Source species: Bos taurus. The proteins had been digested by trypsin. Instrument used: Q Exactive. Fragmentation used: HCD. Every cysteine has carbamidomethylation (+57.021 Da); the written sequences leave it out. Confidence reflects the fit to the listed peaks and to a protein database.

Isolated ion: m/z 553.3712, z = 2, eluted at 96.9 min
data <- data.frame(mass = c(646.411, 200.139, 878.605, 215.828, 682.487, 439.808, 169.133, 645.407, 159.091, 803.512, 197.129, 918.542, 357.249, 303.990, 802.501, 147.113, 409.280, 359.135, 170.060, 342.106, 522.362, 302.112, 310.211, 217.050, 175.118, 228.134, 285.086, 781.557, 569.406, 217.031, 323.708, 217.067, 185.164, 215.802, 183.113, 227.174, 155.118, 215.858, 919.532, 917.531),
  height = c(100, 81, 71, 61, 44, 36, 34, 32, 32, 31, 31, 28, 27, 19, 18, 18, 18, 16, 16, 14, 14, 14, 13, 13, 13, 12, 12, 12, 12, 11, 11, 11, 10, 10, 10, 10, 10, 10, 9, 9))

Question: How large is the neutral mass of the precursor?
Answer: Result 1104.728 Da; calc: (m/z − 1.00728) × 2.

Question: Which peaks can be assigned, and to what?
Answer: {"147.113": "y1", "357.249": "y3", "569.406": "y5", "682.487": "y6", "781.557": "y7", "878.605": "y8", "439.808": "y8^2", "228.134": "b2", "200.139": "a2", "310.211": "internal IPV", "409.280": "internal PVIV", "522.362": "internal PVIVL"}

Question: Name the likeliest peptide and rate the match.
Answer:
1) NIPVIVLPIK (prob. 0.99)

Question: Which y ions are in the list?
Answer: y1, y3, y5, y6, y7 and y8.

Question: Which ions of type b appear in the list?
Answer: b2.